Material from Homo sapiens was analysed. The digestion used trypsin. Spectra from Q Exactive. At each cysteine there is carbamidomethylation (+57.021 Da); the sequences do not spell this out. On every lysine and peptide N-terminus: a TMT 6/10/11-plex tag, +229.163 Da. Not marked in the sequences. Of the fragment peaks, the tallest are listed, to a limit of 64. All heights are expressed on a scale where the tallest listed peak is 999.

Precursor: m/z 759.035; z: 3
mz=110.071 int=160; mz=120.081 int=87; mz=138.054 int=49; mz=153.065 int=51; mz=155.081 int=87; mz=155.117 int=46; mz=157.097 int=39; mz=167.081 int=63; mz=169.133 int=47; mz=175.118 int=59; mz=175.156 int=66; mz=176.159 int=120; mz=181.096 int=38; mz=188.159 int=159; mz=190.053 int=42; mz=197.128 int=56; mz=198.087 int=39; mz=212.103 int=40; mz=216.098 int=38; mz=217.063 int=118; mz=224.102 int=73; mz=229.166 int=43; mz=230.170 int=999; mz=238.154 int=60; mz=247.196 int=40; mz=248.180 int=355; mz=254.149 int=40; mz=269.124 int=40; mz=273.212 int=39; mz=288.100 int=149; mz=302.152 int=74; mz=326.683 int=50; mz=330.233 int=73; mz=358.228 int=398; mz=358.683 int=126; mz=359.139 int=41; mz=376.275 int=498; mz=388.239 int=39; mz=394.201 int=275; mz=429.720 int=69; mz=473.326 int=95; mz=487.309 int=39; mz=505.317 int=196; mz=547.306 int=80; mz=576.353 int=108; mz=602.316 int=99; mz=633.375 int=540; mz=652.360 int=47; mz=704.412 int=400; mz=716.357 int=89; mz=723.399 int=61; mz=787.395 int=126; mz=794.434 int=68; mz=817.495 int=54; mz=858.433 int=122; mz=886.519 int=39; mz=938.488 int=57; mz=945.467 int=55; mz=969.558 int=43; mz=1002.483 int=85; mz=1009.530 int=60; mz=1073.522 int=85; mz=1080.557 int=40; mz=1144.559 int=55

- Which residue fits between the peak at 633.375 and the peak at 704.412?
  Measured gap 71.037 versus residue mass 71.037: a match to alanine (A).

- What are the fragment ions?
  y1+ = 376.275 | y2+ = 505.317 | y3+ = 576.353 | y4+ = 633.375 | y5+ = 704.412 | y6+ = 817.495 | b1+ = 358.228 | b3+ = 602.316 | b4+ = 716.357 | b5+ = 787.395 | b6+ = 858.433 | b7+ = 945.467 | b8+ = 1002.483 | b9+ = 1073.522 | b10+ = 1144.559 | y2-H2O+ = 487.309 | y7-H3PO4+ = 886.519 | b4-CH4SO+ = 652.360 | b5-CH4SO+ = 723.399 | b6-CH4SO+ = 794.434 | b8-CH4SO+ = 938.488 | b9-CH4SO+ = 1009.530 | b10-CH4SO+ = 1080.557 | a1+ = 330.233 | internal ASG-H2O = 198.087 | internal ASG = 216.098 | internal PM(ox)N = 359.139 | intact tag = 230.170

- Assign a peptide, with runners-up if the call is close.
    QPM(ox)NAASGAAM(ox)S(ph)LAGAEK, 99%

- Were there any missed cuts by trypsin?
  No missed sites.

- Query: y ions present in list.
  y1, y2, y3, y4, y5 and y6.